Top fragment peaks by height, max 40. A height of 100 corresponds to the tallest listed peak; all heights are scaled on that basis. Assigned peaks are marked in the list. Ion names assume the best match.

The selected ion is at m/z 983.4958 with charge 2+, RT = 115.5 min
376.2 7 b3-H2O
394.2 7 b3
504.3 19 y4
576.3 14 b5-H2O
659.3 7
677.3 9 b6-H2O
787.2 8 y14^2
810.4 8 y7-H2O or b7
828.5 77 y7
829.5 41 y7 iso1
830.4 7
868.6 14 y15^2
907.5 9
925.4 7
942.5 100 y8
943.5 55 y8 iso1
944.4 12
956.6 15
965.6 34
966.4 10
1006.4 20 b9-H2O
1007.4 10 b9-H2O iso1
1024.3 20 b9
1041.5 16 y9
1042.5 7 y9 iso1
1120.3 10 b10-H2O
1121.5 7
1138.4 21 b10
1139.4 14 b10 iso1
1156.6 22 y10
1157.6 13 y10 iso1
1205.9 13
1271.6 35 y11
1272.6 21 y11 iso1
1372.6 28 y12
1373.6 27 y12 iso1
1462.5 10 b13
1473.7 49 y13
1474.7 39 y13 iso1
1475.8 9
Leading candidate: ETYVTTDN(deam)VNPNLMLLK - 0.98
Mods: deamidation on N8
Calculated mass: 1964.9765 Da
Bonds covered: 10 of 16
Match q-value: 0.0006
Residues the ladder does not order: E1-T2, P11-L13, M14-K17

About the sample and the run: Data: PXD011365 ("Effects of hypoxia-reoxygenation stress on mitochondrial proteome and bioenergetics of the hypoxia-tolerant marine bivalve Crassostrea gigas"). The specimen is from Magallana gigas. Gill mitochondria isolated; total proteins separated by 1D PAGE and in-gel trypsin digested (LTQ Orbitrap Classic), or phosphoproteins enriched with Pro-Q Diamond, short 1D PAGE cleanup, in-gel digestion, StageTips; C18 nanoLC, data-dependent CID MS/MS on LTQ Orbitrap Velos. Experimental condition: material: gill mitochondria; extract: phosphoprotein-enriched mitochondrial proteins. Proteins were proteolysed with trypsin. For these spectra the fragmentation method was CID. Fragment tolerance: 0.5 m/z.